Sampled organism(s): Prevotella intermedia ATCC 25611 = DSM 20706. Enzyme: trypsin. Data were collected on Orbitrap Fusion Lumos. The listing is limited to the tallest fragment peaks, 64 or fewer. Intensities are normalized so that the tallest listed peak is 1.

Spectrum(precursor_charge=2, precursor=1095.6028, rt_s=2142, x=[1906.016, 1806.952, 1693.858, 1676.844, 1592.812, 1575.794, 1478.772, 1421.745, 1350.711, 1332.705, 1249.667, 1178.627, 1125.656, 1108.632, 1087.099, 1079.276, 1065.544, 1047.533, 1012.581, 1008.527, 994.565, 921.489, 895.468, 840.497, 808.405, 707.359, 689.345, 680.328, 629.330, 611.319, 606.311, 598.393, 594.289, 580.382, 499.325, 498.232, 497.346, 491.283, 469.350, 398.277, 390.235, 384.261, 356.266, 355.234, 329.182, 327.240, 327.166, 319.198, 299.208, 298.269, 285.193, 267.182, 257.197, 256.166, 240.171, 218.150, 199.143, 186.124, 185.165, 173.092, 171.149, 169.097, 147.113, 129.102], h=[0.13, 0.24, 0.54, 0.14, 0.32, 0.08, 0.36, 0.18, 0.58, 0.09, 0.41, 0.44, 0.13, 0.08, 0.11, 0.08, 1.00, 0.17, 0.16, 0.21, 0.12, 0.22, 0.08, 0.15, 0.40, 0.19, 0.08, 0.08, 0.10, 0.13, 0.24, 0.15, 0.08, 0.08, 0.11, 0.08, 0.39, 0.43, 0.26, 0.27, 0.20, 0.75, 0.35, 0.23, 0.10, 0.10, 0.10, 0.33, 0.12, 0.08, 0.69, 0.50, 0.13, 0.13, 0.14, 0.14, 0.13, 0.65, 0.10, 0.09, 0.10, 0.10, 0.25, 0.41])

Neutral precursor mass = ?
It is 2189.191 Da, since (m/z − 1.00728) × 2 gives that value.

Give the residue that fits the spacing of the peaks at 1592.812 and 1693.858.
The observed gap, 101.046, agrees with the residue mass of threonine (T), 101.048.

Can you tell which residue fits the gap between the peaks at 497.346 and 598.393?
Spacing 101.047 -> threonine (T), residue mass 101.048.

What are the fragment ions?
129.10 [y(1)-H2O], 147.11 [y(1)], 169.10 [b(2)-NH3], 171.15 [internal VV-CO], 173.09 [internal AT], 186.12 [b(2)], 199.14 [internal VV], 218.15 [y(2)], 257.20 [a(3)], 267.18 [b(3)-H2O], 285.19 [b(3)], 319.20 [y(3)], 327.24 [internal KVV], 329.18 [internal ITN], 356.27 [a(4)], 384.26 [b(4)], 390.24 [y(4)], 469.35 [a(5)], 491.28 [y(5)], 497.35 [b(5)], 580.38 [b(6)-H2O], 598.39 [b(6)], 606.31 [y(6)], 689.35 [y(7)-H2O], 707.36 [y(7)], 808.41 [y(8)], 840.50 [b(9)], 895.47 [y(19)-NH3(2+)], 921.49 [y(9)], 994.57 [b(11)-H2O], 1008.53 [y(10)], 1012.58 [b(11)], 1047.53 [y(11)-H2O], 1065.54 [y(11)], 1087.10 [parent-NH3(2+)], 1108.63 [b(12)-NH3], 1125.66 [b(12)], 1178.63 [y(12)], 1249.67 [y(13)], 1332.71 [y(14)-H2O], 1350.71 [y(14)], 1421.75 [y(15)], 1478.77 [y(16)], 1575.79 [y(17)-NH3], 1592.81 [y(17)], 1676.84 [y(18)-NH3], 1693.86 [y(18)], 1806.95 [y(19)], 1906.02 [y(20)]

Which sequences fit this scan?
GKVVITNGATAIGSLTTDTATAK
Assignment confidence: secure

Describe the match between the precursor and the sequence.
That is an error of +0.3 ppm, since the calculated m/z is 1095.6024.

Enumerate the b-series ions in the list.
b2, b3, b4, b5, b6, b9, b11 and b12.